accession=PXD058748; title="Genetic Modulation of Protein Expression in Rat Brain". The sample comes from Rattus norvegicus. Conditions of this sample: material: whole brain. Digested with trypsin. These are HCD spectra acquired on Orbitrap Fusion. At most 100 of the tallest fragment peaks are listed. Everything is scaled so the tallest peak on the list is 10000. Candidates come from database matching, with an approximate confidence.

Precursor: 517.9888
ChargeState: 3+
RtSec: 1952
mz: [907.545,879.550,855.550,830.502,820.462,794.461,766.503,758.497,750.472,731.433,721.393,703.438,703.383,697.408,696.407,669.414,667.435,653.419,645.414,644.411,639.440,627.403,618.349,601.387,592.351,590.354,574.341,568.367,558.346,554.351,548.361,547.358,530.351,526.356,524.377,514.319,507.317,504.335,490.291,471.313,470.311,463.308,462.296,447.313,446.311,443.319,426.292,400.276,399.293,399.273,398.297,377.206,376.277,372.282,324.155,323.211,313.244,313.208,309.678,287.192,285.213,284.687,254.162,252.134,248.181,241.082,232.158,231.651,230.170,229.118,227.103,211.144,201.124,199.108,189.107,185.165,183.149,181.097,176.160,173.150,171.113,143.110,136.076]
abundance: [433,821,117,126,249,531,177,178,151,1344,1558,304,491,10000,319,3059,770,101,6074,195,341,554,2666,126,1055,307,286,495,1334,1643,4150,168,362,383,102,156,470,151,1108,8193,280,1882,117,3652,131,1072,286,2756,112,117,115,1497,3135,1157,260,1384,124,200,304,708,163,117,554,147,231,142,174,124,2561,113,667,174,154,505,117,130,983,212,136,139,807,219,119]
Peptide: (+229.16)-GLAPEPLPTAK(+229.16), probability 0.99
Chemical formula: C66[13C]8H124N14[15N]2O19
Calculated monoisotopic mass: 1550.9438 Da
Precursor mass error: +0.5 ppm
Bond coverage: 10 of 10
Neutral mass: 1550.945 Da
Residues whose order the peaks leave open: none
Ion assignments: 171.11: int PT-CO | 181.10: int PT-H2O | 183.15: int PL-CO | 199.11: int PT | 211.14: int PL | 227.10: int PE | 230.17: cleaved tag | 287.19: b(1) | 323.21: y(4)++ | 324.16: int PEP | 372.28: a(2) | 376.28: y(1) | 400.28: b(2) | 443.32: a(3) | 447.31: y(2) | 471.31: b(3) | 530.35: y(3)-H2O | 548.36: y(3) | 568.37: b(4) | 627.40: y(4)-H2O | 645.41: y(4) | 669.41: a(5) | 697.41: b(5) | 758.50: y(5) | 794.46: b(6) | 855.55: y(6) | 879.55: a(7) | 907.55: b(7)